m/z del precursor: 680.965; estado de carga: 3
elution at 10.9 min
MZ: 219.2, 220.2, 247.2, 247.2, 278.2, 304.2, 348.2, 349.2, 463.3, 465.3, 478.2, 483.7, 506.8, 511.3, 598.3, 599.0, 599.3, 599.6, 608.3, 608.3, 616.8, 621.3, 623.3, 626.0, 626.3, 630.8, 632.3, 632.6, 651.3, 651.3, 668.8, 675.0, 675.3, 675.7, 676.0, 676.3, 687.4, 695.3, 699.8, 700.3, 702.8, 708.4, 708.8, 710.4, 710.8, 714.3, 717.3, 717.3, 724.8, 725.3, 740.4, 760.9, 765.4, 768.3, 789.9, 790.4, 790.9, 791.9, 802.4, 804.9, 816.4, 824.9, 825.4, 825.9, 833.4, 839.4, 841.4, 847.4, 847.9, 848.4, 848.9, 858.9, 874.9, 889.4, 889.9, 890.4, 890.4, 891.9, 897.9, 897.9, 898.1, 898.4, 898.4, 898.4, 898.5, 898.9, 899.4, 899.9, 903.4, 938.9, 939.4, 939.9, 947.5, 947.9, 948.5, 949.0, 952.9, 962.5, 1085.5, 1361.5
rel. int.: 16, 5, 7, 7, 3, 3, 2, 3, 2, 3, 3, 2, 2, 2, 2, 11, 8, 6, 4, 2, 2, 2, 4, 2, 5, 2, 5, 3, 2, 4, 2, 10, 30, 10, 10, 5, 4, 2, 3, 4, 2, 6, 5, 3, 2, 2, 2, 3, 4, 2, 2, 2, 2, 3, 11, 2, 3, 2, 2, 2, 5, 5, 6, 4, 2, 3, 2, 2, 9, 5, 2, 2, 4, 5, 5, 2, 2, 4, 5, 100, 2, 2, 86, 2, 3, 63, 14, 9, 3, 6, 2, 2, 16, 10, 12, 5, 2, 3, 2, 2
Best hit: FVTDYNSERQDDHSSLQ [99%]
PTMs: none
Monoisotopic mass: 2039.8821 Da
Bond coverage: 8 of 16
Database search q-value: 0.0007
Source protein: Metal resistance protein YCF1 (YCF1, P39109)
Protein positions: 314-330
Species: Saccharomyces cerevisiae
Precursor neutral mass: 2039.873 Da
Order taken from the database: S7-E8, Q10-Q17
Annotated peaks: {"a2": 219.2, "b2": 247.2, "b3": 348.2, "b4": 463.3, "y8++": 465.3, "y10-H2O++ or y15+++": 599.0, "b5": 626.3, "y11++": 651.3, "p-H2O+++": 675.3, "y12++": 708.4, "b6": 740.4, "y13++": 789.9, "y14++": 847.4, "y15++": 897.9, "y16++": 947.5, "y9": 1085.5}

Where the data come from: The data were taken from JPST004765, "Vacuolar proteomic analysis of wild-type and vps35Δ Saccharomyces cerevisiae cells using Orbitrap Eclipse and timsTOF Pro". The sample analysed here came from Saccharomyces cerevisiae. Experimental condition: strain: BY4741; material: isolated vacuoles; genotype: vps35 deletion; time: stationary phase. The digest was prepared with trypsin. Fragment tolerance: 0.5 m/z.